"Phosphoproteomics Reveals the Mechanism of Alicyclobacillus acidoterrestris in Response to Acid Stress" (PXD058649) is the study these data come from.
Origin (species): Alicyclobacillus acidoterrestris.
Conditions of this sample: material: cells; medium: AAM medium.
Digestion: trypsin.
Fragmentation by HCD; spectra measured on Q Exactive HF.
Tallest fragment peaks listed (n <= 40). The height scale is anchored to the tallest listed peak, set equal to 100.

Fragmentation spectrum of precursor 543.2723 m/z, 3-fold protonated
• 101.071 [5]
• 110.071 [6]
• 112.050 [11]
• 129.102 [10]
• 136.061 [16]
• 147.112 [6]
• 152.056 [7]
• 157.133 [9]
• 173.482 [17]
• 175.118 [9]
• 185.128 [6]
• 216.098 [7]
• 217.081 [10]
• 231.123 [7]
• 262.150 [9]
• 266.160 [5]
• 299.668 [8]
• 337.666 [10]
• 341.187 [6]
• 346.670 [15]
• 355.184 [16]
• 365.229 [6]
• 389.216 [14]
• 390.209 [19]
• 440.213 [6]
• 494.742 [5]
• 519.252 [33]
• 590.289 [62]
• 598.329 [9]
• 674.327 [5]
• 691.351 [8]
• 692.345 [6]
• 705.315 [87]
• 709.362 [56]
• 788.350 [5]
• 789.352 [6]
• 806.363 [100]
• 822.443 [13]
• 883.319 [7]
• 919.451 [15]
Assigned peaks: 101.071 imm Q | 110.071 imm H | 175.118 y1+ | 216.098 internal SQ | 217.081 internal ES | 262.150 y2+ | 266.160 b2+ | 346.670 b6-NH3++ | 355.184 b6++ | 365.229 b3+ | 390.209 y3+ | 519.252 y4+ | 590.289 y5+ | 691.351 b6-H2O+ | 705.315 y6+ | 709.362 b6+ | 788.350 y7-H2O+ | 806.363 y7+ | 822.443 b7+ | 919.451 y8+
Candidate peptides: {"KHVESQITDAEQSR": "high, 99%"}
Mods: none
Error: -0.7 ppm
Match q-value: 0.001
Source protein: ATP synthase subunit b (atpF, T0D758)
Taxon: Alicyclobacillus acidoterrestris
Neutral mass: 1626.795 Da